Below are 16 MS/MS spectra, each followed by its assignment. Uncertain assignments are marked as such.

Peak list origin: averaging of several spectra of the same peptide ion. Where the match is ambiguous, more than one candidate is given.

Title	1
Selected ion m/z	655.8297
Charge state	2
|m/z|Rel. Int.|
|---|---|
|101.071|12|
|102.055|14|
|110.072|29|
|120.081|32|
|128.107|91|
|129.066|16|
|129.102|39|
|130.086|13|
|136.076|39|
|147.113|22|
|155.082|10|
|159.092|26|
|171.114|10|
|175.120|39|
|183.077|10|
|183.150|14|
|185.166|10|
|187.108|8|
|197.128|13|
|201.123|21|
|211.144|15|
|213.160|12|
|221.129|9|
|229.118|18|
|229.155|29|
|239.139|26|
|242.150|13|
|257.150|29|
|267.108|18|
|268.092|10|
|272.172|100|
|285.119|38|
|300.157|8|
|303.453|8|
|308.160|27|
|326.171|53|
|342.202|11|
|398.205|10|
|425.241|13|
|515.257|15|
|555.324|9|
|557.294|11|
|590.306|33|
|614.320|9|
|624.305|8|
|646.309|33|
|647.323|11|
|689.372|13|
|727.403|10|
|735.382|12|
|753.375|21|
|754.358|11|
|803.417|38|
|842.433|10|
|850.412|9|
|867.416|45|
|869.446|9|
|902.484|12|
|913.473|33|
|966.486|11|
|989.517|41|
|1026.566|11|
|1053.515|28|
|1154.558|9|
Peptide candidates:
#1 (carb)-ITSVNVGGM(ox)AFR (0.99)
Matched intensity: 27%
Peaks accounted for:
120.081: imm. F
129.102: a1
175.120: y1
590.306: y6-64
647.323: p-17^2
689.372: y7-64
753.375: y7
803.417: y8-64
867.416: y8
902.484: y9-64
966.486: y9
989.517: y10-64
1053.515: y10
1154.558: y11

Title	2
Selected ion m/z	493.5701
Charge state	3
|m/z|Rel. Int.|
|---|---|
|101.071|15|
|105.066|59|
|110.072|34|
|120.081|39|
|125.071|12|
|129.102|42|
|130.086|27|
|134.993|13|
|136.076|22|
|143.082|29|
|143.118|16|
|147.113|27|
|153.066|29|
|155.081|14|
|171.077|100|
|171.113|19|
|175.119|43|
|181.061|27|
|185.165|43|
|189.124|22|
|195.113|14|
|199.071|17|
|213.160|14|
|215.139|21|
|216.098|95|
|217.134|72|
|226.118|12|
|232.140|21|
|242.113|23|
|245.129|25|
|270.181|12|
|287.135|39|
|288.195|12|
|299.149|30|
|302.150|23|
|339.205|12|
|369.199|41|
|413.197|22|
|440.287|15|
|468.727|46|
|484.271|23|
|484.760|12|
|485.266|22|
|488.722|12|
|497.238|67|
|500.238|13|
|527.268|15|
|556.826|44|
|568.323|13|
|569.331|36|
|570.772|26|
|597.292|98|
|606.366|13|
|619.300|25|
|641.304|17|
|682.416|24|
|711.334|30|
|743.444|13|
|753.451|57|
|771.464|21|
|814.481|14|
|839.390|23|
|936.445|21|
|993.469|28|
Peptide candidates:
#1 (ac)-AGAPFGPGANPMHGR (0.99)
Matched intensity: 52%
Peaks accounted for:
110.072: imm. H
120.081: imm. F
143.082: a2
153.066: b2-18
155.081: int GP
171.077: b2
175.119: y1
217.134: int PF-28
226.118: int GAP
232.140: y2
242.113: b3
245.129: int PF
299.149: y5^2
302.150: int PFG
369.199: y3
413.197: y12^3
468.727: y9^2
488.722: y10-17^2
497.238: y10^2
500.238: y4
527.268: int PFGPGA
570.772: y11^2
597.292: y5
619.300: y12^2
711.334: y6
839.390: y8
936.445: y9
993.469: y10

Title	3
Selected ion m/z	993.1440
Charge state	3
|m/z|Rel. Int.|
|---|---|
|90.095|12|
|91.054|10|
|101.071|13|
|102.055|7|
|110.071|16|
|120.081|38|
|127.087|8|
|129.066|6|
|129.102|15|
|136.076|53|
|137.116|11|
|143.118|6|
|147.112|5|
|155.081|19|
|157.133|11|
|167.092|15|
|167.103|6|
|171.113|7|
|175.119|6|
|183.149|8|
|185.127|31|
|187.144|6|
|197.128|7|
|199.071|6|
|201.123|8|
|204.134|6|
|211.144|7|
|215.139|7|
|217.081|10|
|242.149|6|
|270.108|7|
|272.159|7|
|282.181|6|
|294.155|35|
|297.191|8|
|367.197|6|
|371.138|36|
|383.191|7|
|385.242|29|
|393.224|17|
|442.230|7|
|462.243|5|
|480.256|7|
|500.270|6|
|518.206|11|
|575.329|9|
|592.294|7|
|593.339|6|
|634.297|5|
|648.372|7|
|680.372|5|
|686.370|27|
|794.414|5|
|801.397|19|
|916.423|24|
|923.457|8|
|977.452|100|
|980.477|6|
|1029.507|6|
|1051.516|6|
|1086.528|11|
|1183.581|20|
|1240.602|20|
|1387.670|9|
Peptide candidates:
#1 VH(cam)VSISNEGADTYLFGPGIDDSVDLSR(cam) (0.75)
#2 (cam)-VHVSISNEGADTYLFGPGIDDSVDLSR(cam) (0.10)
Localization is not certain.
Peaks accounted for (first sequence):
102.055: imm. E
110.071: imm. H
120.081: imm. F
136.076: imm. Y
294.155: b2
367.197: y6^2
383.191: int PGID
393.224: b3
480.256: b4
575.329: b5-18
593.339: b5
634.297: b12^2
680.372: b6
794.414: b7
923.457: b8
980.477: b9
1051.516: b10

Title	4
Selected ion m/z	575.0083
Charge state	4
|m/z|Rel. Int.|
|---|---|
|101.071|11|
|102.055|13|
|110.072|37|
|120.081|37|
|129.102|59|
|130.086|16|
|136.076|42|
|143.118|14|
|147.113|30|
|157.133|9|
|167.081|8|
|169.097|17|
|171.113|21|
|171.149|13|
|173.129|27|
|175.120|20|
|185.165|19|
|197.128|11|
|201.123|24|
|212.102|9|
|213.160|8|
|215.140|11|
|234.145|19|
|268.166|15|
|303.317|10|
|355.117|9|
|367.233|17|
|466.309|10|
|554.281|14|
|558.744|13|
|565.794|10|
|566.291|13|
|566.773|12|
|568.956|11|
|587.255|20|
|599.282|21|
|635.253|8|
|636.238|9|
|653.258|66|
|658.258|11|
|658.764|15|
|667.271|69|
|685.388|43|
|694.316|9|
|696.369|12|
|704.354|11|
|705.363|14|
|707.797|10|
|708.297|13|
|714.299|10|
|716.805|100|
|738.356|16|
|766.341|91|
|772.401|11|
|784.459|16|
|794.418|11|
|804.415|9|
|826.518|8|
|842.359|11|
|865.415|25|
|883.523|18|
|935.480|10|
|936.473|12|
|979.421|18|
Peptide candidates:
#1 KYDMDLVVC(cam)GHHQDFW(diox)SK (0.99)
Matched intensity: 62%
Peaks accounted for:
101.071: imm. Q
110.072: imm. H
120.081: imm. F
129.102: y1-18
130.086: y1-17
136.076: imm. Y
147.113: y1
185.165: int LV-28
213.160: int LV
234.145: y2
355.117: int C(cam)GH
558.744: y8^2
587.255: y9^2
599.282: y4
635.253: b5-18
636.238: b5-17
653.258: b5
658.258: y10-18^2
658.764: y10-17^2
667.271: y10^2
707.797: y11-18^2
708.297: y11-17^2
714.299: y5
716.805: y11^2
738.356: a6
766.341: b6
842.359: y6
865.415: b7
979.421: y7

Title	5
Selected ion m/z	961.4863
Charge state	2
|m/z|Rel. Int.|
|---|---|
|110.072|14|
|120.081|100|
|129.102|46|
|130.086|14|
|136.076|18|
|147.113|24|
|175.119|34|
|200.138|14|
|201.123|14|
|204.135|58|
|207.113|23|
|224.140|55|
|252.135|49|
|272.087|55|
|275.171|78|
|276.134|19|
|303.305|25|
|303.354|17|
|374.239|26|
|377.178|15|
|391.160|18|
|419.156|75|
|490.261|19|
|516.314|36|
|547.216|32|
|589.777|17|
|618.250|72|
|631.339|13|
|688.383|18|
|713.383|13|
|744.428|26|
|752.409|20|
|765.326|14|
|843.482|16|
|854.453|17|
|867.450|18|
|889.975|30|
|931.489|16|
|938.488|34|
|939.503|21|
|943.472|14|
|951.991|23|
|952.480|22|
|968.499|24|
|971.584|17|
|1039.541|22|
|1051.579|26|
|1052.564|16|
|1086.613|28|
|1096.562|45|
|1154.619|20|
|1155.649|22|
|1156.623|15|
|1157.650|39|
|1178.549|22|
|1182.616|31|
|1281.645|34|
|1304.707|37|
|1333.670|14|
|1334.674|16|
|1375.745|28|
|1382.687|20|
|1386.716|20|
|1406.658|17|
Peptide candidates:
#1 (fo)-DAGFQAFADKVLDAAVAGK (0.99)
Matched intensity: 57%
Peaks accounted for:
120.081: imm. F
129.102: y1-18
130.086: y1-17
147.113: y1
204.135: y2
272.087: b3
275.171: y3
276.134: int FQ
374.239: y4
391.160: a4
419.156: b4
516.314: y6
547.216: b5
589.777: b11^2
618.250: b6
631.339: y7
688.383: y14^2
744.428: y8
752.409: y15^2
765.326: b7
854.453: y17^2
889.975: y18^2
952.480: p-18^2
971.584: y10
1086.613: y11
1157.650: y12
1178.549: b11
1304.707: y13
1375.745: y14
1406.658: b13

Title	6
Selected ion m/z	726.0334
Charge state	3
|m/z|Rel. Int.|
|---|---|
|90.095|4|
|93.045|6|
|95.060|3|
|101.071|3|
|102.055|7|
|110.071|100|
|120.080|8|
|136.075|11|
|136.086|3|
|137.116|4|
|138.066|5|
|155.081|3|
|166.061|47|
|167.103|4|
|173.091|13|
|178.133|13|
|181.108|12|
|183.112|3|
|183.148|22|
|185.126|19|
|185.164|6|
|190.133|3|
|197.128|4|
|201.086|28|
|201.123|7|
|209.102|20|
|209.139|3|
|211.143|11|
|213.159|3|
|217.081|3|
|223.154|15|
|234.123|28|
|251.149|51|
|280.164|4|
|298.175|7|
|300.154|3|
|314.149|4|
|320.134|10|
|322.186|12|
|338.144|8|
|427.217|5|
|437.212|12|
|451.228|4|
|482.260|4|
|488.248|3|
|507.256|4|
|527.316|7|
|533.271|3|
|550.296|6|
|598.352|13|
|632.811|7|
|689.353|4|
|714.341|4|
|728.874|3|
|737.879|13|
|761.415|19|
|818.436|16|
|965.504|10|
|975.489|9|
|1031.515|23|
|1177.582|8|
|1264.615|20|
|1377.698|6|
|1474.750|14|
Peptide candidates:
#1 IHAEVPLSEM(cam)FGYATQLR(cam) (0.60)
Peaks accounted for:
101.071: imm. Q
102.055: imm. E
110.071: imm. H
120.080: imm. F
136.075: imm. Y
223.154: a2
251.149: b2
280.164: int PLS-18
298.175: int PLS
300.154: int AEV
320.134: int HAE-18
322.186: b3
338.144: int HAE
427.217: int PLSE
437.212: int HAEV
451.228: b4
550.296: b5

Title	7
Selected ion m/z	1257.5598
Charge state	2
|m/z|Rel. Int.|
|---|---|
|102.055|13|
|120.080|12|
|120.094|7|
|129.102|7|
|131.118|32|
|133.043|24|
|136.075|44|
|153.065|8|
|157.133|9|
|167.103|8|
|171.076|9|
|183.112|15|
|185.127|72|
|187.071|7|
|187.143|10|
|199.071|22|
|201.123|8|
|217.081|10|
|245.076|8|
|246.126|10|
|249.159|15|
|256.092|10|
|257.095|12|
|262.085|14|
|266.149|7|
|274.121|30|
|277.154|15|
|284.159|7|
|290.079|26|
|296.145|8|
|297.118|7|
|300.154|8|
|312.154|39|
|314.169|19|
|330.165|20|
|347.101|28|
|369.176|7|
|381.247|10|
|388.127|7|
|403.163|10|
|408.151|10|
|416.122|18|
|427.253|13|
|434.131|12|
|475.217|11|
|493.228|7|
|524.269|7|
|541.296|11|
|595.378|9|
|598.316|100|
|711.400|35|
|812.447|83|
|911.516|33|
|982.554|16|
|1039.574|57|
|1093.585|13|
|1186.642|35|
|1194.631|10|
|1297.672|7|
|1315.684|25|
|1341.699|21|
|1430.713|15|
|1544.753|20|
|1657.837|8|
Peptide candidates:
#1 LC(cam)EGSC(cm)TLNDEFGAVTIGNIER(cm) (0.60)
Peaks accounted for:
102.055: imm. E
120.080: imm. F
133.043: imm. C(cam)
246.126: a2
274.121: b2
403.163: b3

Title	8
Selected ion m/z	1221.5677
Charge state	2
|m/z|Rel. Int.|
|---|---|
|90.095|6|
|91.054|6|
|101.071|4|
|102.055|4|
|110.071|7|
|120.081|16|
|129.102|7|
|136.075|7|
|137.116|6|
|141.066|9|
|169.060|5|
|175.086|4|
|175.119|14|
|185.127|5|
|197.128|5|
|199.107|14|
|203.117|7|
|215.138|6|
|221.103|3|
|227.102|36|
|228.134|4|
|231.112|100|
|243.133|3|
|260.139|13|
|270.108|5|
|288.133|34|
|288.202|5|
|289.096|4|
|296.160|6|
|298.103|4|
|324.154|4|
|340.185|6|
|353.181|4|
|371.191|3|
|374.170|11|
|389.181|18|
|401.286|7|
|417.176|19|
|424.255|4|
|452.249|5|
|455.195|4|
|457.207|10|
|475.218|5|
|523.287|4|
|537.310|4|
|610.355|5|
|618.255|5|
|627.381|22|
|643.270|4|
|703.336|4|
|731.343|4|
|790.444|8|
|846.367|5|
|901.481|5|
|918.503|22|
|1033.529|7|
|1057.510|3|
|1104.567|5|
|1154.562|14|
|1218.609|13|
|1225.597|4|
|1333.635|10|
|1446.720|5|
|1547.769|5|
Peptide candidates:
#1 FM(cam)GEPEFTIDNADQYPEILR (0.55)
#2 (cam)-FMGEPEFTIDNADQYPEILR (0.15)
#3 FMGEPE(cam)FTIDNADQYPEILR (0.15)
#4 FMGE(cam)PEFTIDNADQYPEILR (0.10)
Localization is not certain.
Peaks accounted for (first sequence):
101.071: imm. Q
102.055: imm. E
120.081: imm. F
136.075: imm. Y
175.119: y1
288.202: y2
340.185: int PEI
374.170: int PEF
389.181: int QYP
401.286: y3
475.218: int PEFT
610.355: y5-17
627.381: y5
703.336: int PEFTID
790.444: y6
901.481: y7-17
918.503: y7
1033.529: y8
1104.567: y9
1218.609: y10
1333.635: y11
1446.720: y12
1547.769: y13

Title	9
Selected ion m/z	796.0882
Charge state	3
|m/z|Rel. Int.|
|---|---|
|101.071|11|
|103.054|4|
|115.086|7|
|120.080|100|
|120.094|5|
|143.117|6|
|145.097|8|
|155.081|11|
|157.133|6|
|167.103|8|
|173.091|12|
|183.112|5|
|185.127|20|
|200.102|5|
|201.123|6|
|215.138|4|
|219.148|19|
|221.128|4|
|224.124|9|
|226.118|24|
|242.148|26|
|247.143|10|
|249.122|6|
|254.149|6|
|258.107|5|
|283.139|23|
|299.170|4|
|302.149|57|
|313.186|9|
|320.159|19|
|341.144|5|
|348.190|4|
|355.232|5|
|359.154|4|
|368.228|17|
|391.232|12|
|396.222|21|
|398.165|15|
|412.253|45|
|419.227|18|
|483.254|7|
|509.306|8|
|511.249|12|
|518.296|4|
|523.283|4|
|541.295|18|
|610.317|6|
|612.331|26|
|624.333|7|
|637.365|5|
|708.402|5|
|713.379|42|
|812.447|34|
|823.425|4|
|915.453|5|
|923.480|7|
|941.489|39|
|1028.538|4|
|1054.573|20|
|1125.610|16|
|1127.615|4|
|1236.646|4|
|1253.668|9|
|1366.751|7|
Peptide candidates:
#1 ATFVVDPQGIIQ(deam)AIEVTAEGIGR(cit) (0.90)
Matched intensity: 39%
Peaks accounted for:
101.071: imm. Q
120.080: imm. F
145.097: a2
155.081: b2-18
173.091: b2
258.107: int AEG
283.139: int PQG
299.170: int QGI
320.159: b3
341.144: int DPQ
348.190: int TFV
359.154: int TAEG
391.232: a4
396.222: int PQGI
398.165: int DPQG
412.253: int QGII
419.227: b4
509.306: int PQGII
518.296: b5
523.283: y10^2
915.453: b9
1028.538: b10

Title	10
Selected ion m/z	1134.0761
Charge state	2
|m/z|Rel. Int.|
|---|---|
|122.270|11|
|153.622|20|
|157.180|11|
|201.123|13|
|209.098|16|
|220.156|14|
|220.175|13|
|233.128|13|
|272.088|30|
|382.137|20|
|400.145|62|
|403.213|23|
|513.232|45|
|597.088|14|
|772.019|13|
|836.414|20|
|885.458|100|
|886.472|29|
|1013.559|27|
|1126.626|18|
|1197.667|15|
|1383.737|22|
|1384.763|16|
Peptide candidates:
#1 (fo)-AGDQIQSGVDAAIKPGNTLPMR (0.90)
Matched intensity: 72%
Peaks accounted for:
272.088: b3
382.137: b4-18
400.145: b4
403.213: y3
513.232: b5
885.458: y8
886.472: y8 isotope
1013.559: y9
1126.626: y10
1197.667: y11
1383.737: y13
1384.763: y13 isotope

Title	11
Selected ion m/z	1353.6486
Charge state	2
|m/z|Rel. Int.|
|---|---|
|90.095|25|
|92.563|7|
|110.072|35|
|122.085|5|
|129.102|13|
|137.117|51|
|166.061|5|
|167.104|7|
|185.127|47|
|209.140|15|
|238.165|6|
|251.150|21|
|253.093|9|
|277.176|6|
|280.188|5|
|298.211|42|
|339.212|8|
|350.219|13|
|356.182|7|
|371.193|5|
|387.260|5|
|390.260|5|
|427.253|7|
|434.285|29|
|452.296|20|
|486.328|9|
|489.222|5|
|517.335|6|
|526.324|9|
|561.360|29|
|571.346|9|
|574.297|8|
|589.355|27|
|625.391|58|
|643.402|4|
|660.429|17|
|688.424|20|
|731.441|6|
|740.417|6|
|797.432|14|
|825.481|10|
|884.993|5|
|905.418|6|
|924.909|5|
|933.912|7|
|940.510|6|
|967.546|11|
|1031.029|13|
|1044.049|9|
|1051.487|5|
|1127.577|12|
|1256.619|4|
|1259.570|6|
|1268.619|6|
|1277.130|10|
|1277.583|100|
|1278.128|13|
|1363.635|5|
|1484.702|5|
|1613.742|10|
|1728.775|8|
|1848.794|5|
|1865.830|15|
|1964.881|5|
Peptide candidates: no confident match

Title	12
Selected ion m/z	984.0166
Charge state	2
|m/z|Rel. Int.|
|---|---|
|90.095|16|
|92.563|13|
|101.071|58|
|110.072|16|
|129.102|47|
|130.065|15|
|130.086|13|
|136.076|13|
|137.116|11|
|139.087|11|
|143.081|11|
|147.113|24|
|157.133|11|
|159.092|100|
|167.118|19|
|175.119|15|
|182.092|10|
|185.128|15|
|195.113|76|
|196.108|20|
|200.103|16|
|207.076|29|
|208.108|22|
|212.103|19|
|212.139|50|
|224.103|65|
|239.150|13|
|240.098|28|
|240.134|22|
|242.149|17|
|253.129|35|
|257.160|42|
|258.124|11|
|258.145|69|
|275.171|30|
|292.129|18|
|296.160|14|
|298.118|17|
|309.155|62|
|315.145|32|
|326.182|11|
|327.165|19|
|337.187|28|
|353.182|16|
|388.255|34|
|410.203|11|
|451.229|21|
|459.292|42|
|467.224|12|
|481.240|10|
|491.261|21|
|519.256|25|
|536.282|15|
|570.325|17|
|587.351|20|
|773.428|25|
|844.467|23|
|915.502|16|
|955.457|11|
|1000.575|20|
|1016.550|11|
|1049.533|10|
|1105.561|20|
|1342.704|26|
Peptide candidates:
#1 M(ox)K(+8)NINPTQTAAWQALQK (0.99)
Matched intensity: 44%
Peaks accounted for:
101.071: imm. Q
129.102: y1-18
130.086: y1-17
147.113: y1
159.092: imm. W
257.160: y2-18
258.145: y2-17
275.171: y2
309.155: int PTQ-18
327.165: int PTQ
388.255: y3
459.292: y4
570.325: y5-17
587.351: y5
773.428: y6
844.467: y7
915.502: y8
1016.550: y9
1105.561: b10-18
1342.704: y12

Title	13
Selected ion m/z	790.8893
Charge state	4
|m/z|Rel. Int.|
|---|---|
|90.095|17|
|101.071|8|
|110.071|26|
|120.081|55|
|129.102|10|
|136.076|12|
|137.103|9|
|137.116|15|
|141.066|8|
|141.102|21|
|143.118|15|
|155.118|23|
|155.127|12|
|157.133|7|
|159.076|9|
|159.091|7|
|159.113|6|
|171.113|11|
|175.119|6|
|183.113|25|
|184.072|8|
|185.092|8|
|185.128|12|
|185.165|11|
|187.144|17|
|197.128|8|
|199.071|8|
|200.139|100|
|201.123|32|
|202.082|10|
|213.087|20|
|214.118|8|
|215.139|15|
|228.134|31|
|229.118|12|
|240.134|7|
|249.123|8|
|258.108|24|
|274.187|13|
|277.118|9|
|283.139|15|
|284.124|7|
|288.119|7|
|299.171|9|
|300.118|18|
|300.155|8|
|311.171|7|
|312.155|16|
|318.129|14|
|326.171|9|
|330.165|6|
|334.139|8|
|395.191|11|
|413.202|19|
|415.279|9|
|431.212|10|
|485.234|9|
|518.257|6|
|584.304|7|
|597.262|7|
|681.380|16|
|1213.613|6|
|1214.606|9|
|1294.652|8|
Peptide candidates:
#1 NIADAVNSVLTDT(prop)IADMSQDTSIHEFIK(prop) (0.60)
Peaks accounted for:
101.071: imm. Q
110.071: imm. H
120.081: imm. F
185.128: y1-18
200.139: a2
228.134: b2
258.108: int ADA
299.171: b3
300.155: int IAD
312.155: int LTD-18
330.165: int LTD
485.234: b5
584.304: b6
1213.613: b12
1214.606: b12 isotope

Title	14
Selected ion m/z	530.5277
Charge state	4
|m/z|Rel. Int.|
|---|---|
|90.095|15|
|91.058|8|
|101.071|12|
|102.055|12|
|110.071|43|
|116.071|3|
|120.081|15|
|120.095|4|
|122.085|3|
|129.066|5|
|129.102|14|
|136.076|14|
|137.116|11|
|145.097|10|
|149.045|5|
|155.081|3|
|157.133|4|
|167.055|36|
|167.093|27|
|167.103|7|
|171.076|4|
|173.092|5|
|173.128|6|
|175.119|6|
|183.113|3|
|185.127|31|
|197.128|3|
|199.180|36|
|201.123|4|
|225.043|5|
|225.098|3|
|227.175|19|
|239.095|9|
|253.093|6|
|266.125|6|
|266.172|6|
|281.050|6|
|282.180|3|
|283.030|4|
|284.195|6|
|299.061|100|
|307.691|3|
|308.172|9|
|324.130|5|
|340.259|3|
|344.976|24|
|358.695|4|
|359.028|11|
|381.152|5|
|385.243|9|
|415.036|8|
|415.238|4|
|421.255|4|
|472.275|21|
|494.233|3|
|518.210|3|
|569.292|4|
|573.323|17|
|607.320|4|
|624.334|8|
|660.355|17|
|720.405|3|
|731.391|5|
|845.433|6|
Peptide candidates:
#1 ILILHADH(cam)EQNASTSTVR(cam) (0.25)
#2 ILILH(cam)ADHEQNASTSTVR(cam) (0.20)
#3 ILILHADHE(cam)QNASTSTVR(cam) (0.05)
#4 ILILHAD(cam)HEQNASTSTVR(cam) (0.05)
Localization is not certain.
Peaks accounted for (first sequence):
101.071: imm. Q
102.055: imm. E
110.071: imm. H
199.180: a2
227.175: b2
340.259: b3
415.238: y3-17

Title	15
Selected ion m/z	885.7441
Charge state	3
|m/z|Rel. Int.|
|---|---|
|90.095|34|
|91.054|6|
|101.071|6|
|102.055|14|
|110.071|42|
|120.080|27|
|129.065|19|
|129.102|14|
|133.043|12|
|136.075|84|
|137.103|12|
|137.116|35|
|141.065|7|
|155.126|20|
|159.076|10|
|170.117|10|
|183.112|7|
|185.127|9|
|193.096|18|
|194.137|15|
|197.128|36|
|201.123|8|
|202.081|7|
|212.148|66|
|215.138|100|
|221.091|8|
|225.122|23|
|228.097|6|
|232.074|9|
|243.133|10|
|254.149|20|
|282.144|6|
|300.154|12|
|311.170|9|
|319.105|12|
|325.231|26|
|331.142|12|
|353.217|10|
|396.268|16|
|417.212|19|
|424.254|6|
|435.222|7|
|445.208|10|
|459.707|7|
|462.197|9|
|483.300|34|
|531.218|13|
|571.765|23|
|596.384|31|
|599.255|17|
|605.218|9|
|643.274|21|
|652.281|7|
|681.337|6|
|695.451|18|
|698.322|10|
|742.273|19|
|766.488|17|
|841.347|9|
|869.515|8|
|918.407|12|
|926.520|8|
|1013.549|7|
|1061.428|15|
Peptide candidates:
#1 EIGYVHSD(cam)M(cam)GFDANSC(cam)AVLSAIGK (0.15)
#2 EIGYVHSDM(cam)GFD(cam)ANSC(cam)AVLSAIGK (0.15)
#3 EIGYVH(cam)SDM(cam)GFDANSC(cam)AVLSAIGK (0.15)
Localization is not certain.
Peaks accounted for (first sequence):
102.055: a1
110.071: imm. H
120.080: imm. F
129.102: y1-18
133.043: imm. C(cam)
136.075: imm. Y
215.138: a2
225.122: b2-18
243.133: b2
282.144: b3-18
300.154: b3
319.105: int SC(cam)A
331.142: int C(cam)AV
445.208: b4-18
681.337: b6-18

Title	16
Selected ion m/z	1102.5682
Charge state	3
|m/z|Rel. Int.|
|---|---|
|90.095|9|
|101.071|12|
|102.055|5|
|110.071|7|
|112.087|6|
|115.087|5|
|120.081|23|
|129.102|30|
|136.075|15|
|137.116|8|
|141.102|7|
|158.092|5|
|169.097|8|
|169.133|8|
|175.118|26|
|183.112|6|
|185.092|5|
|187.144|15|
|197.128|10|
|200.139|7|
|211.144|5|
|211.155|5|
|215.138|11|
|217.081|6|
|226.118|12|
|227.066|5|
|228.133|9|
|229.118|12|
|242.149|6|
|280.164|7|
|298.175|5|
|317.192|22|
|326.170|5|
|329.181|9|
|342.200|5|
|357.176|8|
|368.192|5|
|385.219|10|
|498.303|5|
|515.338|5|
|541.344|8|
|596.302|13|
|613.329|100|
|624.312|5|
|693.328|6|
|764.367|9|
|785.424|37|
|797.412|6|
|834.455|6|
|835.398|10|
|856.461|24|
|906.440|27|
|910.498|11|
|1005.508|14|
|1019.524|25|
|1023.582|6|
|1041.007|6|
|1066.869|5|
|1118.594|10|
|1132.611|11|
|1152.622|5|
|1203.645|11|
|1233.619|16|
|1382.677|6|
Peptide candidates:
#1 DLIKIEN(deam)TFLSEDQVDQLALYAPQATVNR (0.40)
#2 DLIKIENTFLSEDQVDQ(deam)LALYAPQATVNR (0.25)
#3 DLIKIENTFLSEDQ(deam)VDQLALYAPQATVNR (0.20)
Localization is not certain.
Peaks accounted for (first sequence):
101.071: imm. Q
102.055: imm. E
112.087: imm. R-17
120.081: imm. F
136.075: imm. Y
158.092: y1-17
175.118: y1
229.118: b2
342.200: b3
357.176: int DQL
368.192: int APQA
785.424: y7
856.461: y8
1019.524: y9
1132.611: y10
1203.645: y11

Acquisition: The sample was sourced from Escherichia coli. Precursors were fragmented using HCD.